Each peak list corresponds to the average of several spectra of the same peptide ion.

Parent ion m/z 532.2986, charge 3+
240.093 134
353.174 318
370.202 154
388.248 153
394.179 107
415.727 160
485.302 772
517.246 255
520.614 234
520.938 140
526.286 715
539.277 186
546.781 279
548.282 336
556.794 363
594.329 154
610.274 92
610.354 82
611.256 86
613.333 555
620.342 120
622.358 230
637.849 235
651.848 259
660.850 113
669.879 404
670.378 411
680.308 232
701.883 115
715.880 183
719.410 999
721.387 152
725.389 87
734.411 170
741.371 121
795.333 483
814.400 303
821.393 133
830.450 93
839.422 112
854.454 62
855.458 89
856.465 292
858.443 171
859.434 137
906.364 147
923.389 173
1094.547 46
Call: QQLLQQHPHPLQK
Assignment confidence: firm
Formula: C71H115N23O19; Matched intensity: 65%; Backbone bonds with an ion: 9 of 12
Annotation: 388.248 (y(3)); 485.302 (y(4)); 622.358 (y(5)); 719.410 (y(6)); 856.465 (y(7)); 556.794 (y(9)++); 613.333 (y(10)++); 669.879 (y(11)++); 370.202 (b(3)); 660.850 (b(11)++); 548.282 (y(9)-NH3++); 725.389 (y(12)-NH3++); 240.093 (b(2)-NH3); 353.174 (b(3)-NH3); 721.387 (b(6)-H2O); 858.443 (b(7)-H2O); 859.434 (b(7)-NH3); 546.781 (b(9)-H2O++); 651.848 (b(11)-H2O++); 715.880 (b(12)-H2O++); 526.286 (p-H2O+++); 394.179 (QQH internal); 670.378 (y(11)++ iso1)

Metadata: Source species: Zea mays. Fragmentation type: CID.